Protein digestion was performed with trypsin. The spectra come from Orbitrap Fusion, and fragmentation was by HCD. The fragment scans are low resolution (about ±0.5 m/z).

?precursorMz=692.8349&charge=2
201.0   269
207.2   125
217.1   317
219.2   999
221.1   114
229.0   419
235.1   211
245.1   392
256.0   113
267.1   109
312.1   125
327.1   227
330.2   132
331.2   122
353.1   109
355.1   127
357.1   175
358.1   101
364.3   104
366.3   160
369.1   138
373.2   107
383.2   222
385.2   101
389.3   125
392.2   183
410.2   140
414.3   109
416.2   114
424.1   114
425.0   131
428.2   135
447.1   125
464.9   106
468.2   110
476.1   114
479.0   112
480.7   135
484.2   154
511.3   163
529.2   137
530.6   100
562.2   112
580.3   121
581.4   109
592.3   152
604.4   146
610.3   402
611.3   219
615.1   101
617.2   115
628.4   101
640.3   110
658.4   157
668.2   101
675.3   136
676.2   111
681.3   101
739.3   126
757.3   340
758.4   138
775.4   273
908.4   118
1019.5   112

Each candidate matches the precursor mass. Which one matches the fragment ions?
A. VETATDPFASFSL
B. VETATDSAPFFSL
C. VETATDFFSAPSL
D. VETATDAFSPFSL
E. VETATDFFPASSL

B

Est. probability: 99%
Ion assignments: {"219.2": "y2", "366.3": "y3", "610.3": "y5", "681.3": "y6", "229.0": "b2", "330.2": "b3", "775.4": "b8", "1019.5": "b10", "592.3": "y5-H2O", "312.1": "b3-H2O", "383.2": "b4-H2O", "484.2": "b5-H2O", "757.3": "b8-H2O", "373.2": "a4", "758.4": "b8-H2O isotope"}